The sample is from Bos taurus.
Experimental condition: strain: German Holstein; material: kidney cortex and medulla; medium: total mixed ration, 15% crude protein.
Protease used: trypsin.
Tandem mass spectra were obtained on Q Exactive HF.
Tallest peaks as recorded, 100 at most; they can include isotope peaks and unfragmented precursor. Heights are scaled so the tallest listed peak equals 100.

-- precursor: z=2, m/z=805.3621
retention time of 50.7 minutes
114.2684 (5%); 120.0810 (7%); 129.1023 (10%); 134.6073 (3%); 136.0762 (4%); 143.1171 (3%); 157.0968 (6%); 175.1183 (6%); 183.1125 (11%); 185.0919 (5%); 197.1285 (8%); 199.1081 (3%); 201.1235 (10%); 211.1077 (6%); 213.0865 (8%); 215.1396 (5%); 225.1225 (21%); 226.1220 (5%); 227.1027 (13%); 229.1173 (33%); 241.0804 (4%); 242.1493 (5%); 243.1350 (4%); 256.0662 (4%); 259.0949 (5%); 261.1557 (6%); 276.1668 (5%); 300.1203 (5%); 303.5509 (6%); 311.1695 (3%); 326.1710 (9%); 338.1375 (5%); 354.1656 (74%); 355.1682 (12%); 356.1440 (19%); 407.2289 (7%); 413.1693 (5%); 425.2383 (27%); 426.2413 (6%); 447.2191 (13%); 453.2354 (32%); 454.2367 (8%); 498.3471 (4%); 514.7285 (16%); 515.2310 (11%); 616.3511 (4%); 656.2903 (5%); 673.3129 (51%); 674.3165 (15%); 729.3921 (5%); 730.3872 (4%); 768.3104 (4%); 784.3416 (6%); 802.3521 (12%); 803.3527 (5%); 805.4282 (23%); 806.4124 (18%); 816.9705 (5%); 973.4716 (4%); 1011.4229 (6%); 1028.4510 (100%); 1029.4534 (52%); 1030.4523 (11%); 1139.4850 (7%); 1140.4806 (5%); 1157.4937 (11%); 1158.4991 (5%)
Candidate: (pyro)-QLEVEPEEPEGENK [confident, 99%]
Molecular formula: C68H104N16O29
Calculated monoisotopic mass: 1608.7155 Da
Precursor mass error: -3.6 ppm
Intensity explained: 78%
Backbone bonds with an ion: 8 of 13
Protein: Lon protease homolog, mitochondrial (LONP1, Q59HJ6)
Protein positions: 220-233
Species: Bos taurus
Neutral mass: 1608.710 Da
Ion assignments:
- y1-H2O, 129.10
- a2, 197.13
- int(EP-CO), 199.11
- int(EV-CO), 201.12
- int(EV-H2O), 211.11
- int(LE-CO), 215.14
- b2, 225.12
- int(EP), 227.10
- int(EV), 229.12
- int(LE), 243.14
- y2, 261.16
- a3, 326.17
- b3, 354.17
- b3 isotope, 355.17
- int(EPE), 356.14
- int(EPEG), 413.17
- a4, 425.24
- a4 isotope, 426.24
- y4, 447.22
- b4, 453.24
- b4 isotope, 454.24
- y9++, 514.73
- y9++ isotope, 515.23
- y6-NH3, 656.29
- y6, 673.31
- y6 isotope, 674.32
- y7-H2O, 784.34
- y7, 802.35
- y7 isotope, 803.35
- y9-NH3, 1011.42
- y9, 1028.45
- y9 isotope, 1029.45
- y9 2nd isotope, 1030.45
- y10-H2O, 1139.49
- y10-H2O isotope, 1140.48
- y10, 1157.49
- y10 isotope, 1158.50